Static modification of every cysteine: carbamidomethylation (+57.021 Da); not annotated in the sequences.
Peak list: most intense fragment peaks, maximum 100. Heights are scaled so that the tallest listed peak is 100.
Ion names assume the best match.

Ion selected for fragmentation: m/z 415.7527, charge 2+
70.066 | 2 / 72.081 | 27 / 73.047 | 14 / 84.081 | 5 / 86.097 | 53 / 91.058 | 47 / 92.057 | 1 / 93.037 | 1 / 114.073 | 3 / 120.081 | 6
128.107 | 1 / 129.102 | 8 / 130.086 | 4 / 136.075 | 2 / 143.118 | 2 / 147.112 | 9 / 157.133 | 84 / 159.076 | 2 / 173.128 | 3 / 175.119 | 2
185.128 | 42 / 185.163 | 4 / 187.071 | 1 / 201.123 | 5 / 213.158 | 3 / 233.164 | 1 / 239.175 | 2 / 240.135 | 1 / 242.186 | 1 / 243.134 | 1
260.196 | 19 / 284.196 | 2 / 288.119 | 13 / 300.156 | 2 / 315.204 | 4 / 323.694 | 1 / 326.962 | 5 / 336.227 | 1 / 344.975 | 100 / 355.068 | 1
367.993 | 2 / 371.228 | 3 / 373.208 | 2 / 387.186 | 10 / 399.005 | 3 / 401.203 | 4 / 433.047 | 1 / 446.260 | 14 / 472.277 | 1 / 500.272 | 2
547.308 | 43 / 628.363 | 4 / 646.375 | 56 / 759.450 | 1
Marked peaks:
m/z 147.112: y1 +K
m/z 260.196: y2 +I
m/z 446.260: y4 +GE
m/z 547.308: y5 +T
m/z 646.375: y6 +V
m/z 323.694: y6^2+
m/z 185.128: b2 +AL
m/z 284.196: b3 +V
m/z 129.102: y1-H2O
m/z 130.086: y1-NH3
m/z 242.186: y2-H2O
m/z 371.228: y3-H2O
m/z 628.363: y6-H2O
m/z 157.133: a2
m/z 159.076: internal TG
m/z 173.128: internal VT-CO
m/z 185.163: internal LV-CO
m/z 187.071: internal GE
m/z 201.123: internal VT
m/z 213.158: internal LV
m/z 243.134: internal EI
m/z 288.119: internal TGE
m/z 300.156: internal GEI
m/z 387.186: internal VTGE
m/z 401.203: internal TGEI
m/z 72.081: immonium V
m/z 84.081: immonium K-NH3
m/z 86.097: immonium L/I
Ranked matches:
- ALVTGEIK (prob. 0.99)
Chemical formula: C37H67N9O12; Theoretical neutral mass: 829.4909 Da; Matched intensity: 67%; Backbone bonds with an ion: 5 of 7; From protein: Uncharacterized protein (SAMN05444388_101168, A0A1M5FYG5); Protein's organism: Flavobacterium johnsoniae; Neutral mass: 829.491 Da; Order not shown by the fragments: A1-L2, G5-E6

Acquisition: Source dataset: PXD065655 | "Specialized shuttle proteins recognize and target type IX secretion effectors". Biological source: Flavobacterium johnsoniae. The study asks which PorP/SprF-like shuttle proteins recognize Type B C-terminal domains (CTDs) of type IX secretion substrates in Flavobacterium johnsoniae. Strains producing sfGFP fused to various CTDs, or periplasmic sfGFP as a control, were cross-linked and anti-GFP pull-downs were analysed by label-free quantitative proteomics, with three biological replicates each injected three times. Sample details: strain: CJ1827 (streptomycin-resistant derivative of ATCC 17061); material: cell lysate; medium: Casitone Yeast Extract (CYE); extract: anti-GFP co-immunoprecipitation after DSSO cross-linking. Cleaved with trypsin. Instrument for these spectra: Q Exactive Plus. The software merged each recognised isotope cluster into one peak at charge 1.